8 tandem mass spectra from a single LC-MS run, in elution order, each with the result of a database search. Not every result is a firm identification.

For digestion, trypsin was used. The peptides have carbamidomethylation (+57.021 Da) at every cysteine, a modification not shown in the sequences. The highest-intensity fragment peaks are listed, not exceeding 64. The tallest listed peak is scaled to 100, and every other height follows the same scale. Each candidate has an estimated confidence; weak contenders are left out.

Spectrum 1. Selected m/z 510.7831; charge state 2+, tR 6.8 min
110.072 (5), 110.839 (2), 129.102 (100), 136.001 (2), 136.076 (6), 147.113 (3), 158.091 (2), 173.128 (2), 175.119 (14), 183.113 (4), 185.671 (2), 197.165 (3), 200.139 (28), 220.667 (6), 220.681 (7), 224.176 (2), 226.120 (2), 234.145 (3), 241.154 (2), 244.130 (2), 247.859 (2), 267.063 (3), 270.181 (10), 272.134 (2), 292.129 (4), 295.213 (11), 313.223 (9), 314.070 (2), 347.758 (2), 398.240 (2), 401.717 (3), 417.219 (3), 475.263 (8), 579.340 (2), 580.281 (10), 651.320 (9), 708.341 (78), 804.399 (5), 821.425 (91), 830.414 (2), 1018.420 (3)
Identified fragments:
136.076  immonium Y
158.091  y1-NH3
175.119  y1
183.113  b2-NH3
200.139  b2
292.129  internal YQ
295.213  b3-H2O
313.223  b3
417.219  y4
708.341  y6
804.399  y7-NH3
821.425  y7
Hits: {"KALYQNAGR": "70%"}

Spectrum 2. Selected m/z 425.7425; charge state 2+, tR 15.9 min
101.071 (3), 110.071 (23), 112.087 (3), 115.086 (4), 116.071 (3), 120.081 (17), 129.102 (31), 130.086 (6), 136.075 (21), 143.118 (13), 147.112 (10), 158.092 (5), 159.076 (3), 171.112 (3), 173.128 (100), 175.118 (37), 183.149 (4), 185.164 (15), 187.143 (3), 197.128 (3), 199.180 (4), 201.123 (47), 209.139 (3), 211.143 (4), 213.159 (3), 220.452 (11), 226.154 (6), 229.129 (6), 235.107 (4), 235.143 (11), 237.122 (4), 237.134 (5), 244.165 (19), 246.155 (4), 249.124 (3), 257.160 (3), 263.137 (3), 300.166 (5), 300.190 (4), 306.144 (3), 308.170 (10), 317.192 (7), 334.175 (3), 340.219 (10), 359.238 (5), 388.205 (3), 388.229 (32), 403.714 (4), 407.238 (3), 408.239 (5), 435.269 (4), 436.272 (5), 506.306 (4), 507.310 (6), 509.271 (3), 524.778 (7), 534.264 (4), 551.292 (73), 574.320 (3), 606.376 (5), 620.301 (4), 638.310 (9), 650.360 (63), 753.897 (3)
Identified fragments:
112.087  immonium R-NH3
136.075  immonium Y
158.092  y1-NH3
173.128  a2
175.118  y1
185.164  internal LV-CO
201.123  b2
213.159  internal LV
229.129  y2-NH3
235.107  internal YA
235.143  internal VY-CO
246.155  y2
263.137  internal VY
300.166  y3-NH3
300.190  b3
306.144  internal YAA
317.192  y3
334.175  internal VYA
388.229  y4
534.264  y5-NH3
551.292  y5
650.360  y6
Hits: {"SLVYAAAR": "95%"}
Mass error: -0.5 ppm
Share of listed intensity explained: 62%
Stretches of unproven order: S1-L2

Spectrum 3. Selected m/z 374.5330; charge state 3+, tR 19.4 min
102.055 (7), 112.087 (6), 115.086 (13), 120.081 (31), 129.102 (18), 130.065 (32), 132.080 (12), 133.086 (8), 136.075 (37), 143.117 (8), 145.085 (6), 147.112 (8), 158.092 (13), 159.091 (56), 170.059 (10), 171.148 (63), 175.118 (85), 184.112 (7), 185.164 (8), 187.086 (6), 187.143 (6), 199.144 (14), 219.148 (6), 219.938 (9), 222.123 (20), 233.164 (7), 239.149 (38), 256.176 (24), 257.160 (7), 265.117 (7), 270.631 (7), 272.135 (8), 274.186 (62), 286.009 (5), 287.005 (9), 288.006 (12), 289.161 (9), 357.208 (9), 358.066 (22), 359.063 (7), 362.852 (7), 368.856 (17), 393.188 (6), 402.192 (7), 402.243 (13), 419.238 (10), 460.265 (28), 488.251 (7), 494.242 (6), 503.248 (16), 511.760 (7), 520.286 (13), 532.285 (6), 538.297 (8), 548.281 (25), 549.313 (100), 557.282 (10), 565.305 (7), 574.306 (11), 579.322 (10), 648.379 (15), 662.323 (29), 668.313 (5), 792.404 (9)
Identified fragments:
102.055  immonium E
112.087  immonium R-NH3
120.081  b2-NH3++
136.075  immonium Y
158.092  y1-NH3
159.091  immonium W
175.118  y1
222.123  y3-NH3++
239.149  b2-NH3
256.176  b2
257.160  y2-NH3
274.186  y2
368.856  prec-NH3+++
419.238  b3
460.265  y3
503.248  y7-NH3++
511.760  y7++
520.286  a4
548.281  b4
557.282  y4-NH3
574.306  y4
662.323  b5
Hits: {"VRYENWVR": "99%"}
Mass error: -0.5 ppm
Share of listed intensity explained: 50%
Stretches of unproven order: none

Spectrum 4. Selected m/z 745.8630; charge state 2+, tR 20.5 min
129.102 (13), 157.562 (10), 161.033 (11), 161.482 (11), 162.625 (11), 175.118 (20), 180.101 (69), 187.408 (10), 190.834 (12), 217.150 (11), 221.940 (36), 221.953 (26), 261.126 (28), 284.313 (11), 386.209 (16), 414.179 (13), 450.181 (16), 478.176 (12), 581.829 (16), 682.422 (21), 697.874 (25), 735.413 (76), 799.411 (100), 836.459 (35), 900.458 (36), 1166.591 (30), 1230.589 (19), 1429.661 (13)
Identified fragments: none
Hits: no reliable match

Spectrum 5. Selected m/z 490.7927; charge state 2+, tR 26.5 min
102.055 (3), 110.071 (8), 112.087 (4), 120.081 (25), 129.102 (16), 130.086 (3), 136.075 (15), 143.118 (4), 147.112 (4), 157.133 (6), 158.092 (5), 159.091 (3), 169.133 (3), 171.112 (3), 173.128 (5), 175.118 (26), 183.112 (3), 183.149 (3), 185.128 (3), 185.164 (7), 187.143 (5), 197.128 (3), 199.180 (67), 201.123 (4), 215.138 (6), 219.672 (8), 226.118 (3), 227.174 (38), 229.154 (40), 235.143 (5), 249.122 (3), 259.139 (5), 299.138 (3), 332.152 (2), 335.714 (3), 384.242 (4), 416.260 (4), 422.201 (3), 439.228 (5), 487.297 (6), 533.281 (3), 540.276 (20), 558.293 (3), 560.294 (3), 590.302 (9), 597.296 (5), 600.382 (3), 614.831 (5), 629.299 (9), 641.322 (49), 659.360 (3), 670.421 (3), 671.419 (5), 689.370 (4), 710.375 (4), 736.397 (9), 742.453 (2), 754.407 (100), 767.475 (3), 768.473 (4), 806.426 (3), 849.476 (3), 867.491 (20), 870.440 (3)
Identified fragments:
112.087  immonium R-NH3
136.075  immonium Y
158.092  y1-NH3
175.118  y1
187.143  internal LT-CO
197.128  internal LT-H2O
199.180  a2
215.138  internal LT
227.174  b2
259.139  y2-NH3
422.201  y3-NH3
439.228  y3
540.276  y4
641.322  y5
736.397  y6-H2O
754.407  y6
849.476  y7-H2O
867.491  y7
Hits: {"ILLTTYTR": "95%"}
Mass error: +0.6 ppm
Share of listed intensity explained: 60%
Stretches of unproven order: Y6-T7

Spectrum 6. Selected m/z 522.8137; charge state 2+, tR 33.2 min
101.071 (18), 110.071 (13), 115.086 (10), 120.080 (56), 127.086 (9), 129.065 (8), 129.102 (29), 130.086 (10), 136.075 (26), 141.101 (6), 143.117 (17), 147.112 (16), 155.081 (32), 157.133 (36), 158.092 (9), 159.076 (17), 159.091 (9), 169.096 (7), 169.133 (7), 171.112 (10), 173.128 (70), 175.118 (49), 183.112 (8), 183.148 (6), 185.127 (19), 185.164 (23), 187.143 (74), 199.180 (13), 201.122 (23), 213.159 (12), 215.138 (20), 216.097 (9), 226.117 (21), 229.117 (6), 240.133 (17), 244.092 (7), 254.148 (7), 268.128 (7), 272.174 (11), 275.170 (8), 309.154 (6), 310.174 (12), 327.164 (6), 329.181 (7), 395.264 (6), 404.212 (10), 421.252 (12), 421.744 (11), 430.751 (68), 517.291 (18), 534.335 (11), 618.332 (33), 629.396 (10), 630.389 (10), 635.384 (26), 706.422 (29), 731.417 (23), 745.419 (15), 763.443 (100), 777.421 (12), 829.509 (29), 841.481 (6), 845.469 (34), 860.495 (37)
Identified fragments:
120.080  immonium F
157.133  a2
158.092  y1-NH3
175.118  y1
185.127  b2
226.117  internal APG
327.164  internal PGAT
421.252  y3
421.744  y8-H2O++
430.751  y8++
534.335  y4
635.384  y5
706.422  y6
763.443  y7
860.495  y8
Hits: {"LAPGATLFVR": "98%"}
Mass error: +0.1 ppm
Share of listed intensity explained: 38%
Stretches of unproven order: L1-A2, F8-V9

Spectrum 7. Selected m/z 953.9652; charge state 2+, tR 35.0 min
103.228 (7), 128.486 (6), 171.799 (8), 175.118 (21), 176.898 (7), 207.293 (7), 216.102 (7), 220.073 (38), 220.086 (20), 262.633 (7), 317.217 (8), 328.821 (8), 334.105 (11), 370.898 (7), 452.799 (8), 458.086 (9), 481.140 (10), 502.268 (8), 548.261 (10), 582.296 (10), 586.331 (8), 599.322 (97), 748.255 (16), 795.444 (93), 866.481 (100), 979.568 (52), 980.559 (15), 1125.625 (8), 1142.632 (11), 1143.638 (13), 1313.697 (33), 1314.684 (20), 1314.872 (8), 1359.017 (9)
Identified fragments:
175.118  y1
334.105  b3
481.140  b4
502.268  y4
582.296  y5-NH3
599.322  y5
748.255  b7-NH3
795.444  y7
866.481  y8
979.568  y9
1142.632  y10
1143.638  y10 M+1
1313.697  y12
Hits: {"MSDM[Oxidation]LGNYIAPVPAQQR": "95%"}
Mass error: +4.3 ppm
Share of listed intensity explained: 68%
Stretches of unproven order: M1-D3, G6-N7, P11-V12, A14-Q16

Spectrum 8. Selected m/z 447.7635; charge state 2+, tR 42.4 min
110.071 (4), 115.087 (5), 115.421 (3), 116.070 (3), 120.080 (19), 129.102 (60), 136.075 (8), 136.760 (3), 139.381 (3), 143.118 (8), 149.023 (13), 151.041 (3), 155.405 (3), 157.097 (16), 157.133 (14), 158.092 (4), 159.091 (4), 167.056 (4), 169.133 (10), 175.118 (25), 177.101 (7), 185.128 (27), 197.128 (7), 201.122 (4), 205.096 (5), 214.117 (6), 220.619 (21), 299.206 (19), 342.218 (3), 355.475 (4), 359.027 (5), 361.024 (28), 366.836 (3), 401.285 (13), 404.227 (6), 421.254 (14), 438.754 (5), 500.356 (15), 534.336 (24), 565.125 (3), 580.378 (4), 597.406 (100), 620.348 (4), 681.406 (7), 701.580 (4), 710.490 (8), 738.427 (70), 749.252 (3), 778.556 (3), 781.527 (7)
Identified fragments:
120.080  immonium F
129.102  a2
157.097  b2
158.092  y1-NH3
175.118  y1
214.117  b3
404.227  y3-NH3
421.254  y3
438.754  prec-H2O++
534.336  y4
681.406  y5
738.427  y6
Hits: {"GVGFLFVR": "85%"}
Mass error: +0.1 ppm
Share of listed intensity explained: 40%
Stretches of unproven order: G1-V2, F6-V7